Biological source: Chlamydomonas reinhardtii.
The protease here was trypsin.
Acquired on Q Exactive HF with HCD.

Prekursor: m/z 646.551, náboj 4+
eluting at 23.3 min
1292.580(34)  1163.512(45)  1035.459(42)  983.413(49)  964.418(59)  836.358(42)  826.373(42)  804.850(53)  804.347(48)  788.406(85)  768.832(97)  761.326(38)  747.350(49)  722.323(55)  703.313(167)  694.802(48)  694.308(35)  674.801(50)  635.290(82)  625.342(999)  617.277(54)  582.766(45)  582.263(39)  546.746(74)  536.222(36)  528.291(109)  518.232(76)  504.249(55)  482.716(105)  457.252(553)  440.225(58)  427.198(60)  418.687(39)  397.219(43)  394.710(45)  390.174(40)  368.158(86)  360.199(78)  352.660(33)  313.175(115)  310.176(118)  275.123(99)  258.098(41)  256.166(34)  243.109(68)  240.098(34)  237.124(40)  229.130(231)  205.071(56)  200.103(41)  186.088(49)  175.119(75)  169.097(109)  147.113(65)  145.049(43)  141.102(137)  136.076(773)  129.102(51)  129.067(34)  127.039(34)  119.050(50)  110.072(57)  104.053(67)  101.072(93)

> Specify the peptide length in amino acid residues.
The peptide has 28 residues.

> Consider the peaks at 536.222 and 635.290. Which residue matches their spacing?
The spacing of 99.068 matches valine (V), whose residue mass is 99.068.

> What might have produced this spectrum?
HHSSSVSGGQAGAQGGMASTYPAPGAGR (99%)

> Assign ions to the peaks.
101.072: imm. Q, 104.053: imm. M, 110.072: imm. H, 129.067: int(AG), 136.076: imm. Y, 141.102: int(PA-CO), 169.097: int(PA), 175.119: y1, 186.088: int(GQ), 200.103: int(QA), 229.130: y5²⁺, 243.109: int(GGQ), 275.123: b2, 313.175: y7²⁺, 352.660: b7-H2O²⁺, 360.199: y4, 390.174: b8²⁺, 394.710: y8²⁺, 418.687: b9²⁺, 440.225: y5-NH3, 457.252: y5, 482.716: b10²⁺, 518.232: b11²⁺, 528.291: y6, 536.222: b5, 546.746: b12²⁺, 582.263: b13²⁺, 582.766: b13²⁺ iso1, 617.277: b6-H2O, 625.342: y7, 635.290: b6, 674.801: b15²⁺, 694.308: b16-H2O²⁺, 694.802: b16-NH3²⁺, 703.313: b16²⁺, 722.323: b7, 761.326: b8-H2O, 768.832: b17²⁺, 788.406: y8, 804.347: b18²⁺, 804.850: b18²⁺ iso1, 836.358: b9, 964.418: b10, 1035.459: b11, 1163.512: b13

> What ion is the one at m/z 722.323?
The identity of the m/z 722.323 peak is b7: the first 7 residues (HHSSSVS), charge 1+.

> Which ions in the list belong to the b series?
b2, b5, b6, b7, b8, b9, b10, b11, b12, b13, b15, b16, b17 and b18.